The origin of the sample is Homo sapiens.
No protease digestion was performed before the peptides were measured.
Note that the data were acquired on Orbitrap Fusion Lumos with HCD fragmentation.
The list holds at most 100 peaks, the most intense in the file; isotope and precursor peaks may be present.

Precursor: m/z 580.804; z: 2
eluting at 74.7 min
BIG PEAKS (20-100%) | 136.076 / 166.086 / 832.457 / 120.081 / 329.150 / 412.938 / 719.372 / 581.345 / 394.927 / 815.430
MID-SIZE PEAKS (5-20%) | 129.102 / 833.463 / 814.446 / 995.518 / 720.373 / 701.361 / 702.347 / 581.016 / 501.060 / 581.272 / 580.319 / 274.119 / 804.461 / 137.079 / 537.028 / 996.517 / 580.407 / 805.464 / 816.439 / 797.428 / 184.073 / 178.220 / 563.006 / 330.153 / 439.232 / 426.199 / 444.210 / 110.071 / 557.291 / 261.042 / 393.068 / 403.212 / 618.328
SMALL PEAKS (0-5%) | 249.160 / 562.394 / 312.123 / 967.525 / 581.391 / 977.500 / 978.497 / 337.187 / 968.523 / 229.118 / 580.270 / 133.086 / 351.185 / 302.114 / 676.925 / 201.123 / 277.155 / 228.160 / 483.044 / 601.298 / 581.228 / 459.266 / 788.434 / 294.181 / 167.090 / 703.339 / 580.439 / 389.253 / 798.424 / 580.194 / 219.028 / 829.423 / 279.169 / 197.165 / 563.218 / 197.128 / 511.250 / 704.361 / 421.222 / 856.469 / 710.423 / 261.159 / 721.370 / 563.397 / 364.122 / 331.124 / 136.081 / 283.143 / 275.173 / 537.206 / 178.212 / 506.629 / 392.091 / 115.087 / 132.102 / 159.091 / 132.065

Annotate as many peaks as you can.
166.086: y1
329.150: y2
389.253: b3
618.328: b5
719.372: b6
832.457: b7
995.518: b8
601.298: b5-NH3
701.361: b6-H2O
702.347: b6-NH3
351.185: b6-H2O²⁺
814.446: b7-H2O
815.430: b7-NH3
977.500: b8-H2O
804.461: a7
967.525: a8
201.123: internal-ID-CO
229.118: internal-ID
249.160: internal-LY-CO
261.159: internal-FI
277.155: internal-LY
331.124: internal-DNT
444.210: internal-IDNT
120.081: F immonium
136.076: Y immonium
137.079: Y immonium 13C
167.090: y1 13C
330.153: y2 13C
720.373: b6 13C
721.370: b6 13C2
805.464: a7 13C
816.439: b7-NH3 13C
833.463: b7 13C
968.523: a8 13C
978.497: b8-H2O 13C
996.517: b8 13C

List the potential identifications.
KFIDNTLYF (prob. 0.99)